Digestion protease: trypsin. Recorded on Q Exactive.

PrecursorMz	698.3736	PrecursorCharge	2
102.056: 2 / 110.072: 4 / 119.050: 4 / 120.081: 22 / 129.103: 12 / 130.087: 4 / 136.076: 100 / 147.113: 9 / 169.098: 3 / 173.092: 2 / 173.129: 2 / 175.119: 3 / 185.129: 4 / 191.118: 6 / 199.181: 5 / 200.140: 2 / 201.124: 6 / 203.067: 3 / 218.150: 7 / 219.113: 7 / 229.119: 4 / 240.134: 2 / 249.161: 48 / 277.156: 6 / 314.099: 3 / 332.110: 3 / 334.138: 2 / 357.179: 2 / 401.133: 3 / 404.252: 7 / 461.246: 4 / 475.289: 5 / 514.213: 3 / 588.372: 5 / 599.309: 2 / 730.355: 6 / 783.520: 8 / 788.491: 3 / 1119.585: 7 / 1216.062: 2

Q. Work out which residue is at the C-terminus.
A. K = lysine.

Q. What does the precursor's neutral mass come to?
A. Taking the proton mass 1.00728 off the m/z and then multiplying by 2 gives 1394.733 Da.

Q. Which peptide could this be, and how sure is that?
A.
- YLSDESLLASVAK (secure, 99%)

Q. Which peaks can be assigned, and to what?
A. immonium Y at 136.08 | a2 at 249.16 | y1-H2O at 129.10 | y1 at 147.11 | y2 at 218.15 | y4 at 404.25 | y11 at 1119.59 | b2 at 277.16 | y2-NH3 at 201.12 | y5 at 475.29 | y6 at 588.37 | y1-NH3 at 130.09 | int. LA at 185.13 | int. SDE-H2O at 314.10 | int. SDE at 332.11 | int. SD at 203.07 | y8 at 788.49 | immonium E at 102.06 | y2-H2O at 200.14

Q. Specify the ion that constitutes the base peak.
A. It is immonium Y at m/z 136.076: the immonium ion of tyrosine.

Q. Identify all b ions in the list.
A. b2.